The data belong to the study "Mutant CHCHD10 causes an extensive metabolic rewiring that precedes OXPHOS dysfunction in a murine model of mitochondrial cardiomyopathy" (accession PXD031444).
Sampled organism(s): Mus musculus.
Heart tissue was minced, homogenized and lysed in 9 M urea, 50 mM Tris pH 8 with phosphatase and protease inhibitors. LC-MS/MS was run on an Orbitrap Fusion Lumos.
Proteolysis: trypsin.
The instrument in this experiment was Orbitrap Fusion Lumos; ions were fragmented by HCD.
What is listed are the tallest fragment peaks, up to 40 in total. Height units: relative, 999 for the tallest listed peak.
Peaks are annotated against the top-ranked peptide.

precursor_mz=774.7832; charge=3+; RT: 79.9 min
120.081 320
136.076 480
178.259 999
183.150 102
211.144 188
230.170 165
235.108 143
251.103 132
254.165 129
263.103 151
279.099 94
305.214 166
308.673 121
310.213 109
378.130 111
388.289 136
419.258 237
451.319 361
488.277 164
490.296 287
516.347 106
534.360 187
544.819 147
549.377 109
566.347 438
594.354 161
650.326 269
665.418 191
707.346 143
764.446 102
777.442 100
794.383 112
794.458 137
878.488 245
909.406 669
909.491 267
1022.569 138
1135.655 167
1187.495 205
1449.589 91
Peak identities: 451.319: y1 | 566.347: y2 | 665.418: y3 | 794.458: y4 | 909.491: y5 | 1022.569: y6 | 1135.655: y7 | 534.360: b2 | 764.446: b4 | 878.488: b5 | 488.277: b6^2 | 544.819: b7^2 | 594.354: b8^2 | 777.442: y4-NH3 | 516.347: b2-H2O | 310.213: int(PLV) | 305.214: whole tag
Best match: TK[+304.2071]TENPLVLIDEVDK[+304.2071], probability 0.99
Modified residues: a TMTpro tag on K2 and a TMTpro tag on K15; Matched intensity: 37%; Bonds covered: 12 of 14; Observed mass: 2321.328 Da; Order taken from the database: T1-K2, T3-E4